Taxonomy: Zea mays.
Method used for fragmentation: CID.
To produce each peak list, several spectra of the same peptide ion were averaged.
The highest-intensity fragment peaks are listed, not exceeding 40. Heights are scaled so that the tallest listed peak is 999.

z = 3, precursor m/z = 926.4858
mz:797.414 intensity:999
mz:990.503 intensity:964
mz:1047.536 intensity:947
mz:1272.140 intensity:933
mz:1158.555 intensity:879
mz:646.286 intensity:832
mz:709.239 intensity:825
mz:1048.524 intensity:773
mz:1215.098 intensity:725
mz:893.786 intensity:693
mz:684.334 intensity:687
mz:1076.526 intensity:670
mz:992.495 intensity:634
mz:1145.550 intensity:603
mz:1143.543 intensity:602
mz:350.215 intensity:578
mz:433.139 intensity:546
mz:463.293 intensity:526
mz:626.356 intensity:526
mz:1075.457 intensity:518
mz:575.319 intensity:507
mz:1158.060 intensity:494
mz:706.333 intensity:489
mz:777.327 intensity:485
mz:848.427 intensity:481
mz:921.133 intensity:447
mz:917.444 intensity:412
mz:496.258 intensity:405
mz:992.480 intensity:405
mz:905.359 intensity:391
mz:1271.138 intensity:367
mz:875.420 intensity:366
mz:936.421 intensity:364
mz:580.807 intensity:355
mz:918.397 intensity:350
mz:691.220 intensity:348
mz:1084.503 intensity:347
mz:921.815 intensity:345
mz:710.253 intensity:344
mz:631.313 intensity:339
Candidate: VHLIYANVTYEDILLKEELDGMAK
Assignment confidence: 60%
Next best: something unlisted (40%)
Ion assignments:
350.215  b3
463.293  b4
626.356  b5
875.420  y15-17^2
1076.526  y19^2
1158.060  y20^2
1158.555  y20^2 13C
1215.098  b21^2
1271.138  y22^2